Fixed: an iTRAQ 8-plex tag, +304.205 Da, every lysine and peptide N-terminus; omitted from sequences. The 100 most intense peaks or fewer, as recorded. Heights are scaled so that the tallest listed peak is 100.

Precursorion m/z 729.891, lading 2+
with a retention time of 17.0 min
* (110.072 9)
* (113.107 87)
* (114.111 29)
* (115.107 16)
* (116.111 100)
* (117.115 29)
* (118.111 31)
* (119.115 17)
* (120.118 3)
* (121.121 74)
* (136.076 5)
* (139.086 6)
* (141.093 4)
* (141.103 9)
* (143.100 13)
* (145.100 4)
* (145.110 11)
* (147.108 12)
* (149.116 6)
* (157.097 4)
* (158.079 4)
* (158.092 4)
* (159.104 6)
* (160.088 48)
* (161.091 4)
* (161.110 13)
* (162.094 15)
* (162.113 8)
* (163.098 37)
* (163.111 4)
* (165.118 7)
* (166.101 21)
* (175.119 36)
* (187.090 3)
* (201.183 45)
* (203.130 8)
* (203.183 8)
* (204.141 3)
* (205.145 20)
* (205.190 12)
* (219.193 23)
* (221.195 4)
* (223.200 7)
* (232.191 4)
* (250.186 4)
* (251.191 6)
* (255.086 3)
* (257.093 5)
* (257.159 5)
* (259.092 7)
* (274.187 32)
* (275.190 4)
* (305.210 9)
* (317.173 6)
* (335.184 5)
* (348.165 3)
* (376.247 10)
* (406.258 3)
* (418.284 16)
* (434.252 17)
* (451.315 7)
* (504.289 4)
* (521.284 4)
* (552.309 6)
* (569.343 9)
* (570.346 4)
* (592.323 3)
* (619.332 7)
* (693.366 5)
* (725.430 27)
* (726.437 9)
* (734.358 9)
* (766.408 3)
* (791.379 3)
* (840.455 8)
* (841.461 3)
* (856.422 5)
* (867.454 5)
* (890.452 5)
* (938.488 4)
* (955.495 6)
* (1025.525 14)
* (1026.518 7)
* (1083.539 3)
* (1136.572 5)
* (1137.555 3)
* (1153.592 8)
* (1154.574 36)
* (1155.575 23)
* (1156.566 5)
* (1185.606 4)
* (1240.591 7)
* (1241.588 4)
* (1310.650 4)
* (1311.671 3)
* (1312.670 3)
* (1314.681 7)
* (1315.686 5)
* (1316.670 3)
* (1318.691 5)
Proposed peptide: ESATYVTEVR (confidence 0.99)
Mods: only the fixed ones; Molecular formula: C56[13C]7H103N16[15N]O22; Calculated mass: 1457.7669 Da; Intensity explained: 45%; Neutral mass: 1457.767 Da; Order taken from the database: T7-E8
Fragment assignments:
| m/z | ion |
|---|---|
| 175.12 | y1 |
| 274.19 | y2 |
| 766.41 | y6 |
| 867.45 | y7 |
| 938.49 | y8 |
| 1025.53 | y9 |
| 434.25 | b1 |
| 521.28 | b2 |
| 592.32 | b3 |
| 693.37 | b4 |
| 856.42 | b5 |
| 955.50 | b6 |
| 1185.61 | b8 |
| 158.09 | y1-NH3 |
| 257.16 | y2-NH3 |
| 406.26 | a1 |
| 136.08 | Y immonium |
| 305.21 | intact tag |
| 113.11 | tag reporter |
| 114.11 | tag reporter |
| 115.11 | tag reporter |
| 116.11 | tag reporter |
| 117.12 | tag reporter |
| 118.11 | tag reporter |
| 119.12 | tag reporter |
| 120.12 | tag reporter |
| 121.12 | tag reporter |
| 275.19 | y2 isotope |

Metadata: Organism of origin: Acanthochromis polyacanthus. The sample: material: whole brain; time: juvenile, 5 weeks old; extract: protein, tryptic peptides, SCX fractionated; mixed channels: control and elevated CO2 (short-term, long-term, inter-generational) for sensitive and tolerant parental phenotypes. Peptides were produced with trypsin as the protease. Tandem mass spectra were obtained on Q Exactive HF.